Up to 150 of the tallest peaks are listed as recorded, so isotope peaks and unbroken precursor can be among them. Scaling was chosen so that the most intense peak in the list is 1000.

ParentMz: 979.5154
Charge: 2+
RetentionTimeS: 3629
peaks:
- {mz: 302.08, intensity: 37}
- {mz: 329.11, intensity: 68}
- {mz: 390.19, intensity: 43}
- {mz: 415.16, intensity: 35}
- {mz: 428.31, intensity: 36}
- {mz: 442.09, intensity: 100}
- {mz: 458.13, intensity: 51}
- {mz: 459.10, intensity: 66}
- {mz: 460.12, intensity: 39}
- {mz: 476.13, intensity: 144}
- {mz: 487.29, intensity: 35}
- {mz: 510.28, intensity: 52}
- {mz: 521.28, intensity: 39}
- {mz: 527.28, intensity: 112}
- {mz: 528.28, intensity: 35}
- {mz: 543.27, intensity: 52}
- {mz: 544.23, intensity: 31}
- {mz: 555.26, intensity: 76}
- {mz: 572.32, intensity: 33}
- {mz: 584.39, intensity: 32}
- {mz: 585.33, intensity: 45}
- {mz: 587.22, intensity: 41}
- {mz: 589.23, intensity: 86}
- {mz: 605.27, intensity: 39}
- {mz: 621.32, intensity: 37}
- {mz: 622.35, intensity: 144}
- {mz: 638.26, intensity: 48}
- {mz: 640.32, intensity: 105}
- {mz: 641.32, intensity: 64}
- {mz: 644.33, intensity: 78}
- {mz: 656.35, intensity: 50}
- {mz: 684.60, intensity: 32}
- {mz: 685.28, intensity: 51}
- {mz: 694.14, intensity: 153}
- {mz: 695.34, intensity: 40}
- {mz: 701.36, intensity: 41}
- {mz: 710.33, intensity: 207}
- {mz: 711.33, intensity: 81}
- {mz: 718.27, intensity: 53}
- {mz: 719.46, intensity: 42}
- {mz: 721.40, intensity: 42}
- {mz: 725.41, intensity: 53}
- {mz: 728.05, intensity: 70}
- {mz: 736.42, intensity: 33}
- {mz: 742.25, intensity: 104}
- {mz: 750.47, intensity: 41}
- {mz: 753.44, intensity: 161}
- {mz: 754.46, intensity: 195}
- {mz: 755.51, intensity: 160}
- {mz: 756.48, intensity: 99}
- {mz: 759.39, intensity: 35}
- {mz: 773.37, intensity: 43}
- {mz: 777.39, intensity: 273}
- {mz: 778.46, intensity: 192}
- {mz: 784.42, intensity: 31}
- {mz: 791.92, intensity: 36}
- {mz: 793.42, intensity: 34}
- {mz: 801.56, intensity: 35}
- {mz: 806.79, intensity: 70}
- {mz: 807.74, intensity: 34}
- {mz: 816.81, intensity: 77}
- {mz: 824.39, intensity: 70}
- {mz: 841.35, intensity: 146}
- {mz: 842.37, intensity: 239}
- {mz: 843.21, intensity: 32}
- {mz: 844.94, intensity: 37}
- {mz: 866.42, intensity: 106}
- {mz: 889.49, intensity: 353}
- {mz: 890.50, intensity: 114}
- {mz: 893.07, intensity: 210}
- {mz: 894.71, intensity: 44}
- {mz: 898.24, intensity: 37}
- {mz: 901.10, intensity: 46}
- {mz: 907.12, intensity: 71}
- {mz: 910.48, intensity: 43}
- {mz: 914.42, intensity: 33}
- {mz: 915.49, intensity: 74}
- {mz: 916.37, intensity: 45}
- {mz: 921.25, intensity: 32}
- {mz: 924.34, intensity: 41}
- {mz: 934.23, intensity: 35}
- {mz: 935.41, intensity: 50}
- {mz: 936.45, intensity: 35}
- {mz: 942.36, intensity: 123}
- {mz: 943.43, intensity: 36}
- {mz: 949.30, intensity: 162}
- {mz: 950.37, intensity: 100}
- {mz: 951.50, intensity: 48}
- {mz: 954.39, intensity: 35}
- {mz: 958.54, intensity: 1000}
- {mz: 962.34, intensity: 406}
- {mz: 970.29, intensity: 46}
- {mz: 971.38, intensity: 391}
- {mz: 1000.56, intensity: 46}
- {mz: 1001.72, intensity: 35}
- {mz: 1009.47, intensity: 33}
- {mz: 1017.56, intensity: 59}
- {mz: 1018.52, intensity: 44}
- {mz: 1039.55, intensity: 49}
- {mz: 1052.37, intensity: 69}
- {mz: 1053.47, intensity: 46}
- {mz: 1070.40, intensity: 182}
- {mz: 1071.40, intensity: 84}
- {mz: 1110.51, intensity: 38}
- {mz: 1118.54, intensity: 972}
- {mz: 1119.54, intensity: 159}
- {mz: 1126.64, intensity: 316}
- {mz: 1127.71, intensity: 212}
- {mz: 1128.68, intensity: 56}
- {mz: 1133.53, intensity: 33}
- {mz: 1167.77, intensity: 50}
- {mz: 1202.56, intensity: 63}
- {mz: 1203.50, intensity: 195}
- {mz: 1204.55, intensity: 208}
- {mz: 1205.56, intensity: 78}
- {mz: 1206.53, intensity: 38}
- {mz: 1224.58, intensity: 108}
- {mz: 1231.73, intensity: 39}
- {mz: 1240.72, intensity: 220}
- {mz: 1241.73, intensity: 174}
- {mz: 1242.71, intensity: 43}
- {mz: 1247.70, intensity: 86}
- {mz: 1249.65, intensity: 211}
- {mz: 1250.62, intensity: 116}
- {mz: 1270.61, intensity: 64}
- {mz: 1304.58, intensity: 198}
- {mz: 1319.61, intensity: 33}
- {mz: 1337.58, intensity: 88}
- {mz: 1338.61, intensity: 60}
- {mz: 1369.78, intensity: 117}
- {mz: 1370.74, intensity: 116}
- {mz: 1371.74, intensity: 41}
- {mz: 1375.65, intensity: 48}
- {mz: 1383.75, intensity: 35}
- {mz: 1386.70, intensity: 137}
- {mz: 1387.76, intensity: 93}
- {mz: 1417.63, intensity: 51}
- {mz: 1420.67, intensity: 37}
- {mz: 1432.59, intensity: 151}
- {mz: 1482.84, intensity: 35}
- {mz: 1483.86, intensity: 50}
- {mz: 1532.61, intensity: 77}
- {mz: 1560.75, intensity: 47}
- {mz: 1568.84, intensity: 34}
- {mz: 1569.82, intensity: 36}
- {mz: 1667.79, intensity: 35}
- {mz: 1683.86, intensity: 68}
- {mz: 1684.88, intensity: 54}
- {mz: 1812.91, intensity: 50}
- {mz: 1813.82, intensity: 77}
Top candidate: [Carbamyl]-MTAELENPYILLHDKK
Certainty: favoured, 80%
Lower-ranked matches: none close
Precursor neutral mass: 1957.016 Da
Fragment matches:
  329.11 b3-H2O
  390.19 y3
  458.13 b4-H2O
  476.13 b4
  510.28 y4-NH3
  527.28 y4
  528.28 y4 isotope
  589.23 b5
  622.35 y5-H2O
  640.32 y5
  718.27 b6
  736.42 y6-NH3
  742.25 y12²⁺
  753.44 y6
  842.37 b14²⁺ or y14²⁺
  866.42 y7
  971.38 parent-NH3²⁺
  1126.64 y9
  1127.71 y9 isotope
  1240.72 y10
  1241.73 y10 isotope
  1369.78 y11
  1370.74 y11 isotope
  1482.84 y12
  1568.84 b13
  1569.82 b13 isotope
  1683.86 b14
  1684.88 b14 isotope

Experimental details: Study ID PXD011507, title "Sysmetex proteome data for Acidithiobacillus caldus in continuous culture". Taxon: Acidithiobacillus caldus. Experimental condition: strain: DSM 8584; genome: GCF_000175575.2; setting: axenic continuous culture, 38 °C; medium: Mackintosh basal salt medium with 5 mM potassium tetrathionate, pH 2.0. Proteolysis: trypsin. The measurements used LTQ Orbitrap Elite as the mass spectrometer and CID for fragmentation. Fragment tolerance: 0.5 m/z.